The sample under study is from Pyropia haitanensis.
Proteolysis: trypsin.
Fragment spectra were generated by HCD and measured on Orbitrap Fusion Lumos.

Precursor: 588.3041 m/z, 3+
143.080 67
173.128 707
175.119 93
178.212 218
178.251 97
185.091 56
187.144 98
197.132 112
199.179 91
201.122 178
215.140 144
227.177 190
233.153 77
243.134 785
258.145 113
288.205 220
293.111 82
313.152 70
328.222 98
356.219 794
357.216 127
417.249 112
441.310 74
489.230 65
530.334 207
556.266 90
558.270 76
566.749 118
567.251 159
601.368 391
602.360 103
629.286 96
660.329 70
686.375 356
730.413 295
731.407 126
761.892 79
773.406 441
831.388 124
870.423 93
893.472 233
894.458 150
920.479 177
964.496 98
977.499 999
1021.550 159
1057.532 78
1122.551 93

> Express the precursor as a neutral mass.
First m/z − 1.00728, then × 3: 1761.890 Da.

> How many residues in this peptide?
18 residues.

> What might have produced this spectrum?
AAVPSGASTGAYEALELR [firm]

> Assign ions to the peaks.
143.080 b2, 175.119 y1, 288.205 y2, 313.152 PSGA internal, 356.219 LEL internal, 417.249 y3, 530.334 y4, 601.368 y5, 660.329 y13-18(2+), 730.413 y6, 870.423 b11, 893.472 y7, 964.496 y8, 1021.550 y9

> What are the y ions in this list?
y1, y2, y3, y4, y5, y6, y7, y8 and y9.

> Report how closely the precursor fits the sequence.
With a calculated m/z of 588.3039, the error comes to +0.4 ppm.